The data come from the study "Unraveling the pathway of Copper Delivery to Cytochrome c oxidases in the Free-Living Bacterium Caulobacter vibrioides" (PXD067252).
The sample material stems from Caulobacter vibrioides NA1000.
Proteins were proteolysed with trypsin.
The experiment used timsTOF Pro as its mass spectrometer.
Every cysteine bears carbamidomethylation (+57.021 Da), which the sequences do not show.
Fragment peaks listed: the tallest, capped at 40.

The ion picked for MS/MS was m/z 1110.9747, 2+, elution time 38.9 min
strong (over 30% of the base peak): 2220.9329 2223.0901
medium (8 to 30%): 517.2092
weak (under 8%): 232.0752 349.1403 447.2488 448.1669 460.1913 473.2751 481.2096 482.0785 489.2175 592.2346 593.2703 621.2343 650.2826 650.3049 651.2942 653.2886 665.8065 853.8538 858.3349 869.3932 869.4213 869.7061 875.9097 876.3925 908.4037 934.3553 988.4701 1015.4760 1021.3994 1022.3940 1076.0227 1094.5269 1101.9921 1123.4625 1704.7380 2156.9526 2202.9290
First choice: ACGIDPDEYQGFAFGM[+15.9949]GVDR - 0.90
Modifications: oxidation on M16 | Elemental formula: C95H137N25O33S2 | Bonds covered: 6 of 19 | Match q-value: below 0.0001 | Protein match: Phenylalanine--tRNA ligase alpha subunit (pheS, B8H307) | Order not shown by the fragments: A1-C2, G3-D5, P6-E8, Q10-G11, F12-G15, M16-R20
What each peak is: 593.2703 is y5; 1015.4760 is y9; 1704.7380 is y15; 232.0752 is b2; 517.2092 is b5; 858.3349 is b8; 1021.3994 is b9; 489.2175 is a5; 2220.9329 is prec